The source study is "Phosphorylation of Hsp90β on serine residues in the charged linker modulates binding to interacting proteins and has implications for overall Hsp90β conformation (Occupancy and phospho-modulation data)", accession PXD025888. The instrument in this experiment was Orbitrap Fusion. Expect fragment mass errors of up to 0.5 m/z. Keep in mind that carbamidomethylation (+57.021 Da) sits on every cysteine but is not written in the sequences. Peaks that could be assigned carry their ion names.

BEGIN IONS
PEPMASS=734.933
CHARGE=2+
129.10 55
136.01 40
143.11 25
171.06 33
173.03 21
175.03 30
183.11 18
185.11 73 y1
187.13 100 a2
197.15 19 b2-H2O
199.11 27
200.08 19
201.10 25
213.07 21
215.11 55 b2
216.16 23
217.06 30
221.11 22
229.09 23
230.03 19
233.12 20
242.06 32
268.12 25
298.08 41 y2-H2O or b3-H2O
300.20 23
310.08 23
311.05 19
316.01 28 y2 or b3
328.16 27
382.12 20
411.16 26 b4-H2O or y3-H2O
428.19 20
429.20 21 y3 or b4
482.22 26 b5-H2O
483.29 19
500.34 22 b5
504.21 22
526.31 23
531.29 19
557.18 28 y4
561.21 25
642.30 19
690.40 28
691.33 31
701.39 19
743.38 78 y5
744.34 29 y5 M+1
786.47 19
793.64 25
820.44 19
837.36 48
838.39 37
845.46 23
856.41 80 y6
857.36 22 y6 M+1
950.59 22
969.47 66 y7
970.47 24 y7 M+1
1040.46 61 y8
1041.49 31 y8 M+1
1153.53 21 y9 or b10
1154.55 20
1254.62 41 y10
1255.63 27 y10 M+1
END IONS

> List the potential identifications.
TLTLALIWQLMR[+10.0083]
Conf.: 99%

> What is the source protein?
Plastin-2 (LCP1, P13796), residues 489 to 500.

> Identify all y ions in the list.
y1, y4, y5, y6, y7, y8 and y10.